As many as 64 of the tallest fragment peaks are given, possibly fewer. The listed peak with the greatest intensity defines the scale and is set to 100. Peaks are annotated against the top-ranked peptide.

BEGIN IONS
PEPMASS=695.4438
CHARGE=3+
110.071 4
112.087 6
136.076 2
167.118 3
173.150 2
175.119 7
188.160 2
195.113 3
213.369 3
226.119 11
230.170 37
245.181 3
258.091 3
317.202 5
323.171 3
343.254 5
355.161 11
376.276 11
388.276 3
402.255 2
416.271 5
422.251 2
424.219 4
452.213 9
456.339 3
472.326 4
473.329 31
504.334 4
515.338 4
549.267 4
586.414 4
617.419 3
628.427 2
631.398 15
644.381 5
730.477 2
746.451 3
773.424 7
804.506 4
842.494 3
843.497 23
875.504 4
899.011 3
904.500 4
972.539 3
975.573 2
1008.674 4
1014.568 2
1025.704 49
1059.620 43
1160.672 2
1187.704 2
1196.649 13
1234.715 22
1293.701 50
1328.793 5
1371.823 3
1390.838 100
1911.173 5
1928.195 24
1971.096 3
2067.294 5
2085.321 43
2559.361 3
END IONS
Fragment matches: 175.119 -> y1; 1025.704 -> y7; 402.255 -> b2; 1059.620 -> b6; 628.427 -> y3-NH3; 1008.674 -> y7-NH3; 112.087 -> immonium R-NH3; 230.170 -> tag ion
Shortlist:
1. [TMT6plex]-ATQK[TMT6plex]GDPVAILK[TMT6plex]R, 0.90
Elemental formula: C85[13C]12H169N22[15N]3O24 | Theoretical neutral mass: 2083.3086 Da | Mass error: +0.5 ppm | Explained intensity: 23% | Bond coverage: 3 of 12 | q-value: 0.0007 | Source protein: Ribosome-binding protein 1 (RRBP1, Q9P2E9) | Order not fixed by the main ion series: A1-T2, Q3-D6, P7-K12

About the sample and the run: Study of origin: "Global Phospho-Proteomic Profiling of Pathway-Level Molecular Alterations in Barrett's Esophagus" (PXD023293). Organism(s): Homo sapiens. Sample conditions: material: esophageal biopsy; multiplexed: Barrett's esophagus, paired adjacent normal and non-Barrett's control biopsies. Digestion enzyme: trypsin. MS used: Q Exactive HF-X. Note that fragments of known charge are reported as if singly charged.